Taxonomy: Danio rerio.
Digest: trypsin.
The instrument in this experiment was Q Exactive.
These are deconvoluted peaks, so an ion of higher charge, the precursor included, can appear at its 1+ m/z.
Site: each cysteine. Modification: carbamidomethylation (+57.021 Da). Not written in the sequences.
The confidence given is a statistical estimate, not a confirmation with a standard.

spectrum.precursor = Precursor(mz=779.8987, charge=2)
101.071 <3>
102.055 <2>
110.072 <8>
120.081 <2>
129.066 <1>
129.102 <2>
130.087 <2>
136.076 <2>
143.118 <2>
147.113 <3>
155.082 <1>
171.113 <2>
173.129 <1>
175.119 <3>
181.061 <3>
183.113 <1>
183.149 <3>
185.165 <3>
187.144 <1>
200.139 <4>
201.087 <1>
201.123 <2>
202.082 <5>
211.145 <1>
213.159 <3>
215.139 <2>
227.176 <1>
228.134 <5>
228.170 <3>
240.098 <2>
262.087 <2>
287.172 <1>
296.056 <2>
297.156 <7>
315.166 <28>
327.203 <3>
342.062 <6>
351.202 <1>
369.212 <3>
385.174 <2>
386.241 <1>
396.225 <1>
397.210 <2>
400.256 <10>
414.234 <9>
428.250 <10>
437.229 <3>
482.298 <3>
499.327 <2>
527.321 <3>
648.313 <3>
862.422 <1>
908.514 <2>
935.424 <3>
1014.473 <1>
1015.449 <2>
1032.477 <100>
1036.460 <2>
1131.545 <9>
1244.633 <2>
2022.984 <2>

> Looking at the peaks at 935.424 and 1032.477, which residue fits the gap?
A difference of 97.053 is observed; it matches proline (P), residue mass 97.053.

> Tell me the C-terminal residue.
Arginine, symbol R.

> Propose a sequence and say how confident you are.
ISNLVPGTEYYFR (firm, 99%)

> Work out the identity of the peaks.
175.119: y1; 648.313: y4; 935.424: y7; 1032.477: y8; 1131.545: y9; 1244.633: y10; 201.123: b2; 315.166: b3; 428.250: b4; 527.321: b5; 1014.473: y8-H2O; 1015.449: y8-NH3; 183.113: b2-H2O; 297.156: b3-H2O; 173.129: a2; 287.172: a3; 400.256: a4; 499.327: a5; 155.082: internal PG; 185.165: internal LV-CO; 200.139: internal NL-CO; 202.082: internal SN; 213.159: internal LV; 228.134: internal NL; 327.203: internal NLV; 385.174: internal PGTE; 414.234: internal SNLV; 102.055: imm E; 120.081: imm F; 136.076: imm Y

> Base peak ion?
The ion y8 accounts for m/z 1032.477: the last 8 residues (PGTEYYFR), charge 1+.

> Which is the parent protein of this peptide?
Titin isoform X1 (ttn.1, A0AC58GHJ4), residues 13039 to 13051.

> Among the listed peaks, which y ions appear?
y1, y4, y7, y8, y9 and y10.